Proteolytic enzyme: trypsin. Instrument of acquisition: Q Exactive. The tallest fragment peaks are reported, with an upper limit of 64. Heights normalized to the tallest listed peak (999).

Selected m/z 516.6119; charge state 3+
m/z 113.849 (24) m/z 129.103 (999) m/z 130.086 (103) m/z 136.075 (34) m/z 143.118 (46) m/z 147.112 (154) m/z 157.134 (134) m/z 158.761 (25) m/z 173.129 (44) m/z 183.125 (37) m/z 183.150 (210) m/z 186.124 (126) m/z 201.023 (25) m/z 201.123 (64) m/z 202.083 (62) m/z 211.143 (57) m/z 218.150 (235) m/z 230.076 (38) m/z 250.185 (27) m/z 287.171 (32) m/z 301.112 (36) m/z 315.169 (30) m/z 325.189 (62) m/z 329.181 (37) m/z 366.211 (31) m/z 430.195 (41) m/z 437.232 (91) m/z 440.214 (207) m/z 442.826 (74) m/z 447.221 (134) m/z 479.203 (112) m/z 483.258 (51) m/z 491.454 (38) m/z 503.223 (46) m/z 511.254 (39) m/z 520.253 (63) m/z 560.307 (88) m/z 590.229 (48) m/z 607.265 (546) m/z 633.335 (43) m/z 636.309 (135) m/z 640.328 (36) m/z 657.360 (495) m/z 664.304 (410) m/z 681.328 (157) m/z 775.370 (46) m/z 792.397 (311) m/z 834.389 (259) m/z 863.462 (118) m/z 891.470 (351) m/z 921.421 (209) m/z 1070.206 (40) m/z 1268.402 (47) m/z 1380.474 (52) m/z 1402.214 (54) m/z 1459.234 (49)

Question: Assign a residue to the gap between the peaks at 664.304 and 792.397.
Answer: Subtraction gives 128.093, which matches the residue mass of lysine (K) (128.095).

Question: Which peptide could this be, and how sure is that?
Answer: RAYESGKVPLNDAK, 99%

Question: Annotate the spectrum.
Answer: y1-H2O+ at 129.103, y6+ at 657.360, b6+ at 664.304, b8+ at 891.470, b7+ at 792.397, y2+ at 218.150, PLND internal at 440.214, y1+ at 147.112, a6+ at 636.309, y4+ at 447.221, y1-NH3+ at 130.086, b8-H2O++ at 437.232, y5+ at 560.307, y2-NH3+ at 201.123, b4+ at 520.253, PLN internal at 325.189, b4-NH3+ at 503.223, b7-NH3+ at 775.370, y4-NH3+ at 430.195, PLNDA internal at 511.254, y6++ at 329.181, y6-NH3+ at 640.328, NDA internal at 301.112, imm Y at 136.075, y3-H2O+ at 315.169

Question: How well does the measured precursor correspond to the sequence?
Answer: The computed m/z is 516.6107; the error is therefore +2.3 ppm.

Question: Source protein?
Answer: Probable sugar-binding periplasmic protein (HMPREF9195_00152, A0AA87NSF0, Treponema medium), residues 214 to 227.